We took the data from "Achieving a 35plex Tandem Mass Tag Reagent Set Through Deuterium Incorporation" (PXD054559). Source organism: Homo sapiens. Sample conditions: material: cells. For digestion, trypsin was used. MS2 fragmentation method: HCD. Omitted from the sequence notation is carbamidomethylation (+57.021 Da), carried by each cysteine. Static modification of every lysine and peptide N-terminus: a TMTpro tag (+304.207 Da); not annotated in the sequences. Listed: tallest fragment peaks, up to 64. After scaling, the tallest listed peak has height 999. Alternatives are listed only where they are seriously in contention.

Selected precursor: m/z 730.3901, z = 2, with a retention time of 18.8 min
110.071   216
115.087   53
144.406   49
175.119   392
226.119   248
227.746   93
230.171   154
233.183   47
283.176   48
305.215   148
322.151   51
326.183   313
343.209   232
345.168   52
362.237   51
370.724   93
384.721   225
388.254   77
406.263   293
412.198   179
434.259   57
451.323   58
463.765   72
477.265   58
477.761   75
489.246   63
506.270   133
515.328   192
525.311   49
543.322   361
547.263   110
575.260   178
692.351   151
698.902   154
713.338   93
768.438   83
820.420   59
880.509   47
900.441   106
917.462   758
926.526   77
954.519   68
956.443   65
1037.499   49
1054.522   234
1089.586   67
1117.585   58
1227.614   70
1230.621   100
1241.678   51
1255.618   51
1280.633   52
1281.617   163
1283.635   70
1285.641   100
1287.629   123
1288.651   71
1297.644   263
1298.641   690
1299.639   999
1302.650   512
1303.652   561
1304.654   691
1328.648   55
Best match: THPQWYPAR
Conf.: 0.99
Modifications: only the fixed ones | Calculated monoisotopic mass: 1458.7693 Da | Bonds covered: 7 of 8 | Protein: Very-long-chain enoyl-CoA reductase (TECR, Q9NZ01) | Location: 39-47 | Stretches of unproven order: P7-A8
Assigned peaks: 175.119 y1, 343.209 y3, 506.270 y4, 692.351 y5, 820.420 y6, 917.462 y7, 1054.522 y8, 406.263 b1, 543.322 b2, 768.438 b4, 384.721 b4(2+), 954.519 b5, 477.761 b5(2+), 1117.585 b6, 326.183 y3-17, 489.246 y4-17, 900.441 y7-17, 1037.499 y8-17, 525.311 b2-18, 515.328 a2, 1089.586 a6, 412.198 internal-PQW, 575.260 internal-PQWY, 110.071 imm H, 305.215 whole tag